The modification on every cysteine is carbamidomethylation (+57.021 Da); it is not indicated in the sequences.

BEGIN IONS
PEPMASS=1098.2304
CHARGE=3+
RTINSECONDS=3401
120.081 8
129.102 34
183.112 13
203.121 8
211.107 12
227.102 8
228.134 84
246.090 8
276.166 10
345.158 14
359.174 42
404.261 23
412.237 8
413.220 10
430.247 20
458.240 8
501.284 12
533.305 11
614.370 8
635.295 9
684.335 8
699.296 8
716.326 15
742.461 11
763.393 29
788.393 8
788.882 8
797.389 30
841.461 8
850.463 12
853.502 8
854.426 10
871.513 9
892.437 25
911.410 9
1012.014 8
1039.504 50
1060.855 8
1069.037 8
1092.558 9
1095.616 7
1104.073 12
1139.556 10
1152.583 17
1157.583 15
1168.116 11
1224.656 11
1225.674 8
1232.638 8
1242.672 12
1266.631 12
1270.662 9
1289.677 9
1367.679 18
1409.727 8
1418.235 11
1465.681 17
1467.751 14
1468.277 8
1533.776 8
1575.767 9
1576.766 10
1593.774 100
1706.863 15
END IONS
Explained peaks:
- y3, 404.261
- y4, 533.305
- y6, 763.393
- y7, 892.437
- y8, 1039.504
- y9, 1152.583
- y10, 1266.631
- y11, 1367.679
- y11^2, 684.335
- y13, 1593.774
- y13^2, 797.389
- y14, 1706.863
- y17^2, 1012.014
- y19^2, 1104.073
- y20^2, 1168.116
- y21^2, 1232.638
- y24^2, 1418.235
- y25^2, 1467.751
- b2, 228.134
- b3, 359.174
- b4, 458.240
- b6, 716.326
- b10, 1157.583
- b11, 1270.662
- b15^2, 850.463
- y1-H2O, 129.102
- y13-H2O, 1575.767
- y13-H2O^2, 788.393
- y13-NH3^2, 788.882
- b2-NH3, 211.107
- b6-NH3, 699.296
- b15-H2O^2, 841.461
- a4, 430.247
- a11, 1242.672
- parent-NH3^3, 1092.558
- PE internal, 227.102
- NM internal, 246.090
- NMV internal, 345.158
- immonium F, 120.081
- y13-H2O iso1, 1576.766
Suggested sequence: INMVEELEKALGMKLPETNLFETEETRK, 0.99
Modified residues: none
Intensity explained: 77%
Species: Homo sapiens
Measured neutral mass: 3291.669 Da

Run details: Species: Homo sapiens. Protease used: trypsin. Peptide fragmentation: HCD.